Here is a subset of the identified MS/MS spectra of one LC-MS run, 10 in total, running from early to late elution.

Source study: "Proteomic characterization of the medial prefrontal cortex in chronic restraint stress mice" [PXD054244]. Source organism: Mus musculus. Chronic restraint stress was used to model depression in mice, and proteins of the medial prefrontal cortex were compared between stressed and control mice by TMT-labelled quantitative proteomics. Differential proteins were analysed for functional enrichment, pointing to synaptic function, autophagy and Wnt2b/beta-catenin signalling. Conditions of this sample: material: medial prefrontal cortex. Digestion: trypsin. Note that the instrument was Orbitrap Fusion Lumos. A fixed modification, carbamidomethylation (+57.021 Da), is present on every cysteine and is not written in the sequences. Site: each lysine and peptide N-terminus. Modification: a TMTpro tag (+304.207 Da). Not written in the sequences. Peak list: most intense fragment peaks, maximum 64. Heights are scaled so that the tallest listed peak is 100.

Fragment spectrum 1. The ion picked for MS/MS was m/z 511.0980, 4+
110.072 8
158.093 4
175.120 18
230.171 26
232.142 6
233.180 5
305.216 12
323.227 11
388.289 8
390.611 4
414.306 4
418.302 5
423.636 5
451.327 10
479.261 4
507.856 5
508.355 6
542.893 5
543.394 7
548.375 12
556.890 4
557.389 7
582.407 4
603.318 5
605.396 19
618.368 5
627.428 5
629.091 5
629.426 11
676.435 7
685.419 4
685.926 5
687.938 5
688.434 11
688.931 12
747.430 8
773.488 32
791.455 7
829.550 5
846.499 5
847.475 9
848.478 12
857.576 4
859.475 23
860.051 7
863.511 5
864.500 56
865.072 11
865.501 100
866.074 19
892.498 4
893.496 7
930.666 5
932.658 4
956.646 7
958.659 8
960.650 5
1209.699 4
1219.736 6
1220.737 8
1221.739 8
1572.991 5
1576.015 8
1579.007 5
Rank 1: KKVPAGPK
P(correct): 90%
Calculated monoisotopic mass: 2040.3566 Da | Species: Mus musculus | Order not fixed by the main ion series: K1-K2
Peaks accounted for:
110.072 8 unassigned
158.093 4 unassigned
175.120 18 unassigned
230.171 26 unassigned
232.142 6 unassigned
233.180 5 unassigned
305.216 12 intact tag
323.227 11 unassigned
388.289 8 unassigned
390.611 4 b2+++
414.306 4 unassigned
418.302 5 unassigned
423.636 5 b3+++
451.327 10 y1
479.261 4 unassigned
507.856 5 unassigned
508.355 6 unassigned
542.893 5 unassigned
543.394 7 unassigned
548.375 12 y2
556.890 4 unassigned
557.389 7 unassigned
582.407 4 unassigned
603.318 5 unassigned
605.396 19 y3
618.368 5 unassigned
627.428 5 unassigned
629.091 5 unassigned
629.426 11 unassigned
676.435 7 y4
685.419 4 unassigned
685.926 5 unassigned
687.938 5 unassigned
688.434 11 unassigned
688.931 12 unassigned
747.430 8 unassigned
773.488 32 y5
791.455 7 unassigned
829.550 5 unassigned
846.499 5 unassigned
847.475 9 unassigned
848.478 12 unassigned
857.576 4 unassigned
859.475 23 unassigned
860.051 7 unassigned
863.511 5 unassigned
864.500 56 unassigned
865.072 11 unassigned
865.501 100 unassigned
866.074 19 unassigned
892.498 4 unassigned
893.496 7 unassigned
930.666 5 unassigned
932.658 4 unassigned
956.646 7 unassigned
958.659 8 unassigned
960.650 5 unassigned
1209.699 4 unassigned
1219.736 6 unassigned
1220.737 8 unassigned
1221.739 8 unassigned
1572.991 5 unassigned
1576.015 8 unassigned
1579.007 5 unassigned

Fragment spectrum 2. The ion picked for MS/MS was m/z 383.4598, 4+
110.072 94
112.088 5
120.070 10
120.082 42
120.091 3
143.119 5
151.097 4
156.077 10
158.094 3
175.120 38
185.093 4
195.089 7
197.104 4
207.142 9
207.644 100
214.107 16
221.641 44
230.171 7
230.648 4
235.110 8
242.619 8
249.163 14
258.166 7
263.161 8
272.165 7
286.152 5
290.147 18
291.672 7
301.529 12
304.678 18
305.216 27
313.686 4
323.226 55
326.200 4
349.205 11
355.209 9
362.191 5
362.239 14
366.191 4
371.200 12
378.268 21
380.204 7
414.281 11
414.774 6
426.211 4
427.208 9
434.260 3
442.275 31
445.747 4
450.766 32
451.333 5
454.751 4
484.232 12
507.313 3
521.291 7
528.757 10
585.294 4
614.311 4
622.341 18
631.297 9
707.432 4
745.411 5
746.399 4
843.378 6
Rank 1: GLGRPDFGHDR
P(correct): 99%
Calculated monoisotopic mass: 1529.8024 Da | Species: Mus musculus | Order not fixed by the main ion series: G3-R4, P5-D6
Peaks accounted for:
110.072 94 immonium H
112.088 5 immonium R-NH3
120.070 10 unassigned
120.082 42 immonium F
120.091 3 unassigned
143.119 5 unassigned
151.097 4 unassigned
156.077 10 unassigned
158.094 3 y1-NH3
175.120 38 y1
185.093 4 unassigned
195.089 7 unassigned
197.104 4 unassigned
207.142 9 unassigned
207.644 100 unassigned
214.107 16 y3++
221.641 44 unassigned
230.171 7 unassigned
230.648 4 unassigned
235.110 8 unassigned
242.619 8 y4++
249.163 14 unassigned
258.166 7 unassigned
263.161 8 unassigned
272.165 7 unassigned
286.152 5 unassigned
290.147 18 y2
291.672 7 unassigned
301.529 12 unassigned
304.678 18 unassigned
305.216 27 intact tag
313.686 4 unassigned
323.226 55 unassigned
326.200 4 unassigned
349.205 11 unassigned
355.209 9 unassigned
362.191 5 unassigned
362.239 14 b1
366.191 4 unassigned
371.200 12 unassigned
378.268 21 unassigned
380.204 7 unassigned
414.281 11 unassigned
414.774 6 unassigned
426.211 4 internal GRPD
427.208 9 y3
434.260 3 unassigned
442.275 31 unassigned
445.747 4 unassigned
450.766 32 b6++
451.333 5 unassigned
454.751 4 unassigned
484.232 12 y4
507.313 3 unassigned
521.291 7 unassigned
528.757 10 y9++
585.294 4 y10++
614.311 4 unassigned
622.341 18 unassigned
631.297 9 y5
707.432 4 unassigned
745.411 5 unassigned
746.399 4 unassigned
843.378 6 y7

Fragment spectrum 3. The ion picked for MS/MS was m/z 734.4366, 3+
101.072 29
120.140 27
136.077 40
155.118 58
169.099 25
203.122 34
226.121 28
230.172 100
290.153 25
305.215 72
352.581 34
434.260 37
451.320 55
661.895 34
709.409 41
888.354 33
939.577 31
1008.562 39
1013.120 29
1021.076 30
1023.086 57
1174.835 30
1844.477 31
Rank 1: EVEKVEGIEEK
P(correct): 99%
Calculated monoisotopic mass: 2200.2772 Da | Species: Mus musculus | Order not fixed by the main ion series: V2-V5, G7-I8
Peaks accounted for:
101.072 29 unassigned
120.140 27 unassigned
136.077 40 unassigned
155.118 58 unassigned
169.099 25 unassigned
203.122 34 unassigned
226.121 28 unassigned
230.172 100 unassigned
290.153 25 unassigned
305.215 72 intact tag
352.581 34 unassigned
434.260 37 b1
451.320 55 y1
661.895 34 b6++
709.409 41 y3
888.354 33 unassigned
939.577 31 unassigned
1008.562 39 y6
1013.120 29 unassigned
1021.076 30 unassigned
1023.086 57 unassigned
1174.835 30 unassigned
1844.477 31 unassigned

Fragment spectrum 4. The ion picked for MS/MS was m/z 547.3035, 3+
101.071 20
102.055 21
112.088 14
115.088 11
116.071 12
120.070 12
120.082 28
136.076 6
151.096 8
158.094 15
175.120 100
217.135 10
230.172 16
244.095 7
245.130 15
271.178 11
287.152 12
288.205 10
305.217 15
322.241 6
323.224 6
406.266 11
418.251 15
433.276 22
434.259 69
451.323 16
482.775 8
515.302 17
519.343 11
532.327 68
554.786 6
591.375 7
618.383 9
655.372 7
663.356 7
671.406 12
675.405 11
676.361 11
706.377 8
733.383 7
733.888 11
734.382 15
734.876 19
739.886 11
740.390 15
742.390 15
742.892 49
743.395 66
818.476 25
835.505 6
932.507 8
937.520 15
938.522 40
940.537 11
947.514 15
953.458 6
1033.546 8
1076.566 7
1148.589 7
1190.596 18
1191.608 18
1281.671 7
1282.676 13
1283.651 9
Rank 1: QNEEFRPFIR
P(correct): 99%
Calculated monoisotopic mass: 1638.8803 Da | Species: Mus musculus | Order not fixed by the main ion series: N2-E3, F5-R6, P7-F8
Peaks accounted for:
101.071 20 immonium Q
102.055 21 immonium E
112.088 14 immonium R-NH3
115.088 11 unassigned
116.071 12 unassigned
120.070 12 unassigned
120.082 28 immonium F
136.076 6 unassigned
151.096 8 unassigned
158.094 15 y1-NH3
175.120 100 y1
217.135 10 unassigned
230.172 16 unassigned
244.095 7 unassigned
245.130 15 unassigned
271.178 11 y2-NH3
287.152 12 unassigned
288.205 10 y2
305.217 15 intact tag
322.241 6 unassigned
323.224 6 unassigned
406.266 11 unassigned
418.251 15 y6++
433.276 22 b1
434.259 69 unassigned
451.323 16 unassigned
482.775 8 y7++
515.302 17 y4-NH3
519.343 11 unassigned
532.327 68 y4
554.786 6 b6++
591.375 7 unassigned
618.383 9 unassigned
655.372 7 unassigned
663.356 7 unassigned
671.406 12 y5-NH3
675.405 11 unassigned
676.361 11 b3
706.377 8 unassigned
733.383 7 unassigned
733.888 11 unassigned
734.382 15 unassigned
734.876 19 unassigned
739.886 11 unassigned
740.390 15 unassigned
742.390 15 unassigned
742.892 49 unassigned
743.395 66 unassigned
818.476 25 y6-NH3
835.505 6 y6
932.507 8 unassigned
937.520 15 unassigned
938.522 40 unassigned
940.537 11 unassigned
947.514 15 y7-NH3
953.458 6 unassigned
1033.546 8 unassigned
1076.566 7 y8-NH3
1148.589 7 unassigned
1190.596 18 y9-NH3
1191.608 18 y9-NH3 M+1
1281.671 7 unassigned
1282.676 13 unassigned
1283.651 9 unassigned

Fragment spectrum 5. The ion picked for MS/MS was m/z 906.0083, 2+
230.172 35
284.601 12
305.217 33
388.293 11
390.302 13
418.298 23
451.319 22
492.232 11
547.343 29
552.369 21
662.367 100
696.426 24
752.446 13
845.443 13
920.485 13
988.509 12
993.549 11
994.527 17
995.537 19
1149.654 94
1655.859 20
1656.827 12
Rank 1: LEDPGGLEGSTK
P(correct): 99%
Calculated monoisotopic mass: 1809.9969 Da | Species: Mus musculus | Order not fixed by the main ion series: P4-E8, G9-S10
Peaks accounted for:
230.172 35 unassigned
284.601 12 unassigned
305.217 33 intact tag
388.293 11 unassigned
390.302 13 a1
418.298 23 b1
451.319 22 y1
492.232 11 unassigned
547.343 29 b2
552.369 21 y2
662.367 100 b3
696.426 24 y4
752.446 13 unassigned
845.443 13 unassigned
920.485 13 unassigned
988.509 12 unassigned
993.549 11 unassigned
994.527 17 unassigned
995.537 19 unassigned
1149.654 94 y9
1655.859 20 unassigned
1656.827 12 unassigned

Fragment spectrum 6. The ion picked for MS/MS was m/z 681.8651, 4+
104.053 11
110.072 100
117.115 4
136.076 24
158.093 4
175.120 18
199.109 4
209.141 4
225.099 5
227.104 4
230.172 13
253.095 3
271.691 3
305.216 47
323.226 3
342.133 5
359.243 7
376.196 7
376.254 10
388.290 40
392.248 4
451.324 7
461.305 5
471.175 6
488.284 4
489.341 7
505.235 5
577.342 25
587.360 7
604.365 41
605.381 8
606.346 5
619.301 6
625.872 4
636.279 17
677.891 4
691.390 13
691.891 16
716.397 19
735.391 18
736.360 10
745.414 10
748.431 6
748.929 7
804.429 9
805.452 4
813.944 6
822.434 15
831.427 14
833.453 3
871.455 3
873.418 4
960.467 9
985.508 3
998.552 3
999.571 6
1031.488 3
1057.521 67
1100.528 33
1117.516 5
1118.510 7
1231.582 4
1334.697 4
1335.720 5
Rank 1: SVDKDPMLLSGTHVMEGSGR
P(correct): 99%
Calculated monoisotopic mass: 2723.4232 Da | Species: Mus musculus | Order not fixed by the main ion series: V2-D3, K4-D5, S10-V14, G17-G19
Peaks accounted for:
104.053 11 immonium M
110.072 100 immonium H
117.115 4 unassigned
136.076 24 unassigned
158.093 4 y1-NH3
175.120 18 y1
199.109 4 unassigned
209.141 4 unassigned
225.099 5 unassigned
227.104 4 unassigned
230.172 13 unassigned
253.095 3 unassigned
271.691 3 unassigned
305.216 47 intact tag
323.226 3 unassigned
342.133 5 unassigned
359.243 7 unassigned
376.196 7 y4
376.254 10 unassigned
388.290 40 unassigned
392.248 4 b1
451.324 7 unassigned
461.305 5 unassigned
471.175 6 unassigned
488.284 4 unassigned
489.341 7 unassigned
505.235 5 y5
577.342 25 b5++
587.360 7 unassigned
604.365 41 unassigned
605.381 8 unassigned
606.346 5 b3
619.301 6 unassigned
625.872 4 b6++
636.279 17 y6
677.891 4 unassigned
691.390 13 b7++
691.891 16 b7++ M+1
716.397 19 unassigned
735.391 18 unassigned
736.360 10 unassigned
745.414 10 unassigned
748.431 6 unassigned
748.929 7 unassigned
804.429 9 unassigned
805.452 4 unassigned
813.944 6 unassigned
822.434 15 unassigned
831.427 14 unassigned
833.453 3 unassigned
871.455 3 unassigned
873.418 4 unassigned
960.467 9 unassigned
985.508 3 unassigned
998.552 3 unassigned
999.571 6 unassigned
1031.488 3 unassigned
1057.521 67 unassigned
1100.528 33 unassigned
1117.516 5 y11
1118.510 7 y11 M+1
1231.582 4 unassigned
1334.697 4 unassigned
1335.720 5 unassigned

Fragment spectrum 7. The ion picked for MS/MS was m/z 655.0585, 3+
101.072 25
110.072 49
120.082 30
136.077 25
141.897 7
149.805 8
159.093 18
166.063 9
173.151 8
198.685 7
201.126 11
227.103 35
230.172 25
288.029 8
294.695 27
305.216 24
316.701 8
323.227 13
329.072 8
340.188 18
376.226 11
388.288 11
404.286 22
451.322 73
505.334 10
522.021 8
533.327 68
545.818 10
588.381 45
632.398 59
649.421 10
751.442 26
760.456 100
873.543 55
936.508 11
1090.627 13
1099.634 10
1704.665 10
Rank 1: VEVQLPELYHK
P(correct): 99%
Calculated monoisotopic mass: 1962.1435 Da | Species: Mus musculus | Order not fixed by the main ion series: P6-E7
Peaks accounted for:
101.072 25 immonium Q
110.072 49 immonium H
120.082 30 unassigned
136.077 25 immonium Y
141.897 7 unassigned
149.805 8 unassigned
159.093 18 unassigned
166.063 9 unassigned
173.151 8 unassigned
198.685 7 unassigned
201.126 11 unassigned
227.103 35 internal PE
230.172 25 unassigned
288.029 8 unassigned
294.695 27 y2++
305.216 24 intact tag
316.701 8 unassigned
323.227 13 unassigned
329.072 8 unassigned
340.188 18 internal LPE
376.226 11 y3++
388.288 11 unassigned
404.286 22 b1
451.322 73 y1
505.334 10 a2
522.021 8 unassigned
533.327 68 b2
545.818 10 y6++
588.381 45 y2
632.398 59 b3
649.421 10 unassigned
751.442 26 y3
760.456 100 b4
873.543 55 b5
936.508 11 unassigned
1090.627 13 y6
1099.634 10 b7
1704.665 10 unassigned

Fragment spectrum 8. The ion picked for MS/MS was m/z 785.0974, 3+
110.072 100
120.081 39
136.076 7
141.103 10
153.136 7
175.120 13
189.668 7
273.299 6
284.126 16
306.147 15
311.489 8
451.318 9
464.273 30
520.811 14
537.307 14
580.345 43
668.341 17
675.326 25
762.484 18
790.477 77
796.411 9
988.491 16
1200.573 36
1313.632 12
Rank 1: AGFPIHLLPDIAEPGSMAGR
P(correct): 90%
Calculated monoisotopic mass: 2352.2585 Da | Species: Mus musculus | Order not fixed by the main ion series: A1-F3, P4-I5, P9-D10, I11-E13, P14-G19
Peaks accounted for:
110.072 100 immonium H
120.081 39 immonium F
136.076 7 unassigned
141.103 10 unassigned
153.136 7 unassigned
175.120 13 y1
189.668 7 unassigned
273.299 6 unassigned
284.126 16 internal EPG
306.147 15 unassigned
311.489 8 unassigned
451.318 9 unassigned
464.273 30 b6++
520.811 14 b7++
537.307 14 unassigned
580.345 43 b3
668.341 17 unassigned
675.326 25 y7
762.484 18 a5
790.477 77 b5
796.411 9 unassigned
988.491 16 y10
1200.573 36 y12
1313.632 12 y13

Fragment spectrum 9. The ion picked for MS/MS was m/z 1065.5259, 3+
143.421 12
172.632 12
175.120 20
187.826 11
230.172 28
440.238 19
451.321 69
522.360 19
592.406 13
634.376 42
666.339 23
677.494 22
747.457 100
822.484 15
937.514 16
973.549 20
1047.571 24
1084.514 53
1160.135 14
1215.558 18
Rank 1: TVELPEDNETAVYTLMPMVMADQHR
P(correct): 90%
Calculated monoisotopic mass: 3193.5418 Da | Species: Mus musculus | Order not fixed by the main ion series: T1-E3, P5-E6, D7-L15, P17-D22, Q23-H24
Peaks accounted for:
143.421 12 unassigned
172.632 12 unassigned
175.120 20 y1
187.826 11 unassigned
230.172 28 unassigned
440.238 19 y3
451.321 69 unassigned
522.360 19 unassigned
592.406 13 unassigned
634.376 42 b3
666.339 23 unassigned
677.494 22 unassigned
747.457 100 b4
822.484 15 unassigned
937.514 16 unassigned
973.549 20 b6
1047.571 24 unassigned
1084.514 53 y9
1160.135 14 unassigned
1215.558 18 y10

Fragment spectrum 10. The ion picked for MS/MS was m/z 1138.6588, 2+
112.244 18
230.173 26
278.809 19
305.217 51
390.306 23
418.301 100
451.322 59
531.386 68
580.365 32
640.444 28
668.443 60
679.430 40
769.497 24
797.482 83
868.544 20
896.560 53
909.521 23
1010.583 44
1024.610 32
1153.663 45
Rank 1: LLHEVQELTTEVEK
P(correct): 99%
Calculated monoisotopic mass: 2275.2921 Da | Species: Mus musculus | Order not fixed by the main ion series: T10-E11
Peaks accounted for:
112.244 18 unassigned
230.173 26 unassigned
278.809 19 unassigned
305.217 51 intact tag
390.306 23 a1
418.301 100 b1
451.322 59 y1
531.386 68 b2
580.365 32 y2
640.444 28 a3
668.443 60 b3
679.430 40 y3
769.497 24 a4
797.482 83 b4
868.544 20 unassigned
896.560 53 b5
909.521 23 y5
1010.583 44 y6
1024.610 32 b6
1153.663 45 b7